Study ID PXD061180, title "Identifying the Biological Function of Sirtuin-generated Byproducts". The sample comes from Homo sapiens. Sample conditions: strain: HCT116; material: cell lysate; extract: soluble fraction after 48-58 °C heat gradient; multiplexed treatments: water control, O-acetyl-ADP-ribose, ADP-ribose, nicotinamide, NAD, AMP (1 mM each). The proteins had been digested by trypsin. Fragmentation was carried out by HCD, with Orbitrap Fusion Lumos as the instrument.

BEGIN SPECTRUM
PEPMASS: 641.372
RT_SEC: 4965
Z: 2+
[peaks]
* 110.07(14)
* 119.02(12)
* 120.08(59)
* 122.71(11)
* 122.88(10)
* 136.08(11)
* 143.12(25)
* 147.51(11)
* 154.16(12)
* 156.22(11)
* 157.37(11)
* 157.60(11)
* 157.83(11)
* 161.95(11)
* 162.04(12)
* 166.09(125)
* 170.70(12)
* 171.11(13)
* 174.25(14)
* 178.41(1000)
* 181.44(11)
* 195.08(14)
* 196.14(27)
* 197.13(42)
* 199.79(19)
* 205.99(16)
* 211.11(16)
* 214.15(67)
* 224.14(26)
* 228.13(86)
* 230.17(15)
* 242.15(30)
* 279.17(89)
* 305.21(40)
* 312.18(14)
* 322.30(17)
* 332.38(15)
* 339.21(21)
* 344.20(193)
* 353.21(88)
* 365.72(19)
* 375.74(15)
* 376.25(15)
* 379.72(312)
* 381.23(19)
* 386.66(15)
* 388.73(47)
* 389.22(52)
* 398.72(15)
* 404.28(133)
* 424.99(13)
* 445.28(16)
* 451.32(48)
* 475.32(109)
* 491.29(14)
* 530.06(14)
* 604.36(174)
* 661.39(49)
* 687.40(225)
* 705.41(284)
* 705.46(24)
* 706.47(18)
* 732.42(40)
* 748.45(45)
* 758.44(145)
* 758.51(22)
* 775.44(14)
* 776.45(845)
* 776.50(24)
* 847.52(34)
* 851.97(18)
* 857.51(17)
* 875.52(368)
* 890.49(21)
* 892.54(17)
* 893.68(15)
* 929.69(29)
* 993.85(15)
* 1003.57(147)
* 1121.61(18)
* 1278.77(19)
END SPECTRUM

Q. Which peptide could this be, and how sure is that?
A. {"[TMTpro]-VAETAVQLF": 0.99}

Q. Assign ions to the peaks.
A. imm(F) = 120.08, internal AV-CO = 143.12, y1 = 166.09, internal AV = 171.11, internal QL-CO = 214.15, internal VQ = 228.13, internal QL = 242.15, y2 = 279.17, tag ion = 305.21, y3-H2O = 389.22, b1 = 404.28, b2 = 475.32, b3 = 604.36, b4-H2O = 687.40, b4 = 705.41, a5 = 748.45, b5-H2O = 758.44, b5 = 776.45, a6 = 847.52, b6-H2O = 857.51, b6 = 875.52, b7 = 1003.57

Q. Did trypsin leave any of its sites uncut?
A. Zero.

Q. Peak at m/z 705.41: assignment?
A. m/z 705.41, ion b4, the first 4 residues (VAET), charge 1+.

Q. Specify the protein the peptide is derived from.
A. Eukaryotic peptide chain release factor subunit 1 (ETF1, P62495), residues 205 to 213.